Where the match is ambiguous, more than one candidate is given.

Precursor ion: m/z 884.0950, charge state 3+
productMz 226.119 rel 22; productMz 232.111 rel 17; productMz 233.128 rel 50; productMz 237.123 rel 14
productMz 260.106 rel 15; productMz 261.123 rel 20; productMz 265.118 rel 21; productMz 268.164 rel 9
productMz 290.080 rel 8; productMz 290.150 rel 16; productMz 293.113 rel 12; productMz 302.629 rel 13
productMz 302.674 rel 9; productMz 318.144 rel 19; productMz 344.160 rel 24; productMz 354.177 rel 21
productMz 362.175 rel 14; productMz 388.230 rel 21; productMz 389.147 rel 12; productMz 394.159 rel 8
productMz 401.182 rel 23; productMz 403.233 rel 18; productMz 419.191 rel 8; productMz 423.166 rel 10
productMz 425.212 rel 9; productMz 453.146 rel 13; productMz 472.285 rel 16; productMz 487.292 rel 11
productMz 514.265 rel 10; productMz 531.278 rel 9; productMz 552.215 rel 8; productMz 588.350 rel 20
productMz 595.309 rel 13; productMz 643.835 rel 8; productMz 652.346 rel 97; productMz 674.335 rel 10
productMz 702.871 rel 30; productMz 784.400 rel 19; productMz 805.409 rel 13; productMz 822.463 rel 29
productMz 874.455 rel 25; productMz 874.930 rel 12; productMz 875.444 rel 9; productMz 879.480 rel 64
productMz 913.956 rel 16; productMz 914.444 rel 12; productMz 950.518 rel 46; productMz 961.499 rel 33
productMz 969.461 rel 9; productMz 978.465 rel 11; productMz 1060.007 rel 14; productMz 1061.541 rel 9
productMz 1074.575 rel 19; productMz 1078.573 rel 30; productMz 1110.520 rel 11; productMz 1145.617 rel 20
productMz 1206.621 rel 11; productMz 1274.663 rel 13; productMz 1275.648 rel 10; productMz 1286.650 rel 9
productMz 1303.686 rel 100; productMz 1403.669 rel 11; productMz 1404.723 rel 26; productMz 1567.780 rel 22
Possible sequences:
- IGPYTYEC(+57.02)VYTPQQAGPHTVNVR	99%
PTMs: carbamidomethylation on C8
Mass error: -0.5 ppm
Intensity explained: 75%
Bonds covered: 16 of 22
Protein: Filamin (EmuJ_000716400, A0A068YBP2)
Neutral mass: 2649.263 Da
Explained peaks: 226.119 is PQ internal, 232.111 is C(+57.02)V-CO internal, 233.128 is PY-CO internal, 237.123 is YT-CO internal, 260.106 is C(+57.02)V internal, 261.123 is PY internal, 265.118 is YT internal, 268.164 is b3, 290.080 is EC(+57.02) internal, 293.113 is YE internal, 318.144 is GPY internal, 354.177 is PQQ internal, 388.230 is y3, 389.147 is EC(+57.02)V internal, 394.159 is TYE internal, 419.191 is GPYT internal, 423.166 is C(+57.02)VY internal, 425.212 is PQQA internal, 453.146 is YEC(+57.02) internal, 487.292 is y4, 514.265 is b5-H2O, 531.278 is y10-NH3++, 552.215 is YEC(+57.02)V internal, 588.350 is y5, 595.309 is y11-NH3++, 643.835 is y12-NH3++, 652.346 is y12++, 702.871 is y13++, 784.400 is y14++, 822.463 is y7, 879.480 is y8, 913.956 is y16++, 950.518 is y9, 969.461 is y17-H2O++, 978.465 is y17++, 1060.007 is y18++, 1061.541 is y10-NH3, 1078.573 is y10, 1110.520 is y19++, 1206.621 is y11, 1286.650 is y12-NH3, 1303.686 is y12, 1404.723 is y13, 1567.780 is y14

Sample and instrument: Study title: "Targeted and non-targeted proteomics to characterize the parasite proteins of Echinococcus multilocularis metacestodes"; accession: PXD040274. Material from Echinococcus multilocularis was analysed. Vesicle tissue lysed in 8 M urea, reduced, alkylated, short SDS-PAGE, lane cut into five slices, in-gel trypsin digestion; nanoLC C18 40-min gradient on Q Exactive, data-dependent top-10 label-free acquisition. Sample details: material: metacestode vesicle tissue; method: nanoLC C18, Q Exactive, data-dependent label-free. The protease here was trypsin. Fragment ions were generated by HCD.